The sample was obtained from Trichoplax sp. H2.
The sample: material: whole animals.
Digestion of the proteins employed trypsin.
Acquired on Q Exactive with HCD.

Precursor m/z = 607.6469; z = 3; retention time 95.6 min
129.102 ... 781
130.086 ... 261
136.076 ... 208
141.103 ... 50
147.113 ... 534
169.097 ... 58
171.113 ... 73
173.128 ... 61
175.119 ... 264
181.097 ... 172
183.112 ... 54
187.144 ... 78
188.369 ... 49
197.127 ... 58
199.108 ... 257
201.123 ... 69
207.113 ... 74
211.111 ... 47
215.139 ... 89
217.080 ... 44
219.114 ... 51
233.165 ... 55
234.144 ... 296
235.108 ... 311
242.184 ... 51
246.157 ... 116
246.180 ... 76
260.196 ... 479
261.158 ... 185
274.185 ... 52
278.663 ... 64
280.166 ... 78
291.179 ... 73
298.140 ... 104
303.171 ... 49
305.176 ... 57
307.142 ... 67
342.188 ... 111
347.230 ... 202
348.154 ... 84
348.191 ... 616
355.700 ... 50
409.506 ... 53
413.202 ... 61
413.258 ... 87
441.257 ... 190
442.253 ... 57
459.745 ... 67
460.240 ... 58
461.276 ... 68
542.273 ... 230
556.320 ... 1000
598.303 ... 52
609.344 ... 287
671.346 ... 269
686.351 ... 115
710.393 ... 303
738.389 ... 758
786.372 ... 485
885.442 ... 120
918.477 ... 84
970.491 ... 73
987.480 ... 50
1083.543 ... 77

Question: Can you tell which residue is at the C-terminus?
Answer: Arginine [R].

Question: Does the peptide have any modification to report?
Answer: Modifications to report: none.

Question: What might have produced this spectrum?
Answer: ANRVPAEPTVDDPNAVR - 0.99

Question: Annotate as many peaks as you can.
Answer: 175.119: y1+ | 274.185: y2+ | 556.320: y5+ | 278.663: y5++ | 671.346: y6+ | 786.372: y7+ | 885.442: y8+ | 1083.543: y10+ | 542.273: y10++ | 342.188: b3+ | 441.257: b4+ | 609.344: b6+ | 305.176: b6++ | 738.389: b7+ | 918.477: b9-H2O+ | 459.745: b9-H2O++ | 413.258: a4+ | 710.393: a7+ | 298.140: internal-PAE | 413.202: internal-PTVD

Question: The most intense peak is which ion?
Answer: The annotation at m/z 556.320 is y5+, which stands for the last 5 residues (PNAVR), charge 1+.

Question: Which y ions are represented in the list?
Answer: y1, y2, y5, y6, y7, y8 and y10.

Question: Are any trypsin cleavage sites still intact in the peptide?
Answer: Missed cleavages: 1; C-terminal to R3.

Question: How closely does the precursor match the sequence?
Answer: Theoretical m/z 607.6465; mass error +0.7 ppm.